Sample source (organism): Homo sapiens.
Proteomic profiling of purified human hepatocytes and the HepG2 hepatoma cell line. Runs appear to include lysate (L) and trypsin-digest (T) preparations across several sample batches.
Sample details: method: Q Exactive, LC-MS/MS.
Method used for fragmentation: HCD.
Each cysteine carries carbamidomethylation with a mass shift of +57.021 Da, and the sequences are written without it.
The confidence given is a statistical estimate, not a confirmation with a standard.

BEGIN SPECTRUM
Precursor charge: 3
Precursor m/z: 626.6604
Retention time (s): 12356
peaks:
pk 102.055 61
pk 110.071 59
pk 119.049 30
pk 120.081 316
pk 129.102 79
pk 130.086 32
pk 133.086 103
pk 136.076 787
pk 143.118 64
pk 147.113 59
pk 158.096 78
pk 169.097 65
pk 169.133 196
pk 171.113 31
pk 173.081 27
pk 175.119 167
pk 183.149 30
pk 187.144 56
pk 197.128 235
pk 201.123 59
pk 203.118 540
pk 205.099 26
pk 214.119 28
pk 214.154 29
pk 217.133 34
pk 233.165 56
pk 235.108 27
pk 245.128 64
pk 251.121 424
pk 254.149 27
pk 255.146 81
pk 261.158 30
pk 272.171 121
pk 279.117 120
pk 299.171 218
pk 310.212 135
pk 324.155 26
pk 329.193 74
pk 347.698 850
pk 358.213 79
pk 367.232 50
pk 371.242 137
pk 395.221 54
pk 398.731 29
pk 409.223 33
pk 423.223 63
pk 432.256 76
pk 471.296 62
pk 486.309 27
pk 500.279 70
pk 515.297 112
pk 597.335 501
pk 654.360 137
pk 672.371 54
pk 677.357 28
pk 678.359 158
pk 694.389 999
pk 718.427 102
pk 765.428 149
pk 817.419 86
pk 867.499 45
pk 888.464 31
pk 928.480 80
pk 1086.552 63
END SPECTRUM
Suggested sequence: FMPVLGFGTYAPPEVPR (confident, 99%)
Modified residues: none
Molecular formula: C90H132N20O22S
Calculated monoisotopic mass: 1876.9546 Da
Error: +2.5 ppm
Share of listed intensity explained: 70%
Interpreted peaks: y(6) = 694.39; y(6)^2 = 347.70; Y immonium = 136.08; y(5) = 597.34; a(2) = 251.12; F immonium = 120.08; int. PV = 197.13; y(5)^2 = 299.17; int. PV-28 = 169.13; y(1) = 175.12; y(7) = 765.43; y(3) = 371.24; int. PVL = 310.21; y(2) = 272.17; b(2) = 279.12; y(2)-17 = 255.15; y(8) = 928.48; y(4) = 500.28; int. AP = 169.10; int. LG-28 = 143.12; int. PPEV = 423.22; y(10) = 1086.55; E immonium = 102.06; int. PVLG = 367.23; int. LG = 171.11; y(6)-17 = 677.36; int. YA = 235.11; int. PPE = 324.16